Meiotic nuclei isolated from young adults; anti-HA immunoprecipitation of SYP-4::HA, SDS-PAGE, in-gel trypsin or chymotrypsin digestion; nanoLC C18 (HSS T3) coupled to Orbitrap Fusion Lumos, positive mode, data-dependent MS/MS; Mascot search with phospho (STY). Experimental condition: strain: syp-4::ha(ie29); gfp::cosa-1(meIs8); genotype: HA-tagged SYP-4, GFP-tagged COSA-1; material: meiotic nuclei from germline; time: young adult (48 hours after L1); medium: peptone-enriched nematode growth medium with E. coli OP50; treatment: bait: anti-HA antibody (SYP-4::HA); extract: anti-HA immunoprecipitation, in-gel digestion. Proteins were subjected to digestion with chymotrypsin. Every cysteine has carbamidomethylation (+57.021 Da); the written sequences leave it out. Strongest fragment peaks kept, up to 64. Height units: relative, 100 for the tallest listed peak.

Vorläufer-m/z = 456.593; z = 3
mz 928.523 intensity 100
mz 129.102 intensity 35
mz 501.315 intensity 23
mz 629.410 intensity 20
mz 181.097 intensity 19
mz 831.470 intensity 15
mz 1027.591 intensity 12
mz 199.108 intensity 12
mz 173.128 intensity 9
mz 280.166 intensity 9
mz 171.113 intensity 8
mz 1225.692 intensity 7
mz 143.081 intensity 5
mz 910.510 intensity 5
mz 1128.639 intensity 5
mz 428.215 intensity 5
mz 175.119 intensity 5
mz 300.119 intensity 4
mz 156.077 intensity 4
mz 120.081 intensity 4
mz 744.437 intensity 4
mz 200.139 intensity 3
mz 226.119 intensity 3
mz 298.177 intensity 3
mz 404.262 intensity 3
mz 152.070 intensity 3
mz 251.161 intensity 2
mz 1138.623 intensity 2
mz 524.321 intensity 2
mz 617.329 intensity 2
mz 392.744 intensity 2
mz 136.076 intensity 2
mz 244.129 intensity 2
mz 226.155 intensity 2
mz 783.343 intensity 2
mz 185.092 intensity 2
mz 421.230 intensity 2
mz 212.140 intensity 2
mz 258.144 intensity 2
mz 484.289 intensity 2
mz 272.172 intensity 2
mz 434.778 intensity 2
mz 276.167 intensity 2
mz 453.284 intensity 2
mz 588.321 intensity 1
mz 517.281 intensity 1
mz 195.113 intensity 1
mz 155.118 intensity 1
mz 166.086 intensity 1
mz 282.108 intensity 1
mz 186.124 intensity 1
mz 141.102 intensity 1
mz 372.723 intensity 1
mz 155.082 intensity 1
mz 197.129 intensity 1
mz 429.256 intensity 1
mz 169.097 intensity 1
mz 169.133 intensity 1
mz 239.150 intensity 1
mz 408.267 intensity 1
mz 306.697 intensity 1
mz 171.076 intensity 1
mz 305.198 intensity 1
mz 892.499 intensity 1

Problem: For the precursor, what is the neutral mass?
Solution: 1366.757 Da, calculated as (m/z − 1.00728) × 3.

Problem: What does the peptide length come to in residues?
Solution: A total of 13 residues.

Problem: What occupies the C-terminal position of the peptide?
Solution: Arginine, R.

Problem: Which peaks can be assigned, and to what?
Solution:
- y1 +R, 175.119
- y2 +T, 276.167
- y3 +K, 404.262
- y4 +P, 501.315
- y4^2, 251.161
- y5 +K, 629.410
- y6 +D, 744.437
- y6^2, 372.723
- y7 +S, 831.470
- y8 +P, 928.523
- y9 +V, 1027.591
- y10 +T, 1128.639
- y11 +P, 1225.692
- b2 +AA, 143.081
- y4-NH3, 484.289
- y5-NH3^2, 306.697
- y8-H2O, 910.510
- b12-H2O^2, 588.321
- a3, 212.140
- internal AP-CO, 141.102
- internal AP, 169.097
- internal VP-CO, 169.133
- internal PT-CO, 171.113
- internal PT-H2O, 181.097
- internal PS, 185.092
- internal VP, 197.129
- internal PT, 199.108
- internal KP, 226.155
- internal DK, 244.129
- internal PTV-H2O, 280.166
- internal PSD-H2O, 282.108
- internal PTV, 298.177
- internal PSD, 300.119
- internal PSDK, 428.215

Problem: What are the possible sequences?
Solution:
- AAPTVPSDKPKTR - 99%

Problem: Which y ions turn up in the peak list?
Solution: y1, y2, y3, y4, y5, y6, y7, y8, y9, y10 and y11.

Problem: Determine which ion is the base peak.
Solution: The peak at m/z 928.523 is assigned to y8, which represents the last 8 residues (PSDKPKTR), charge 1+.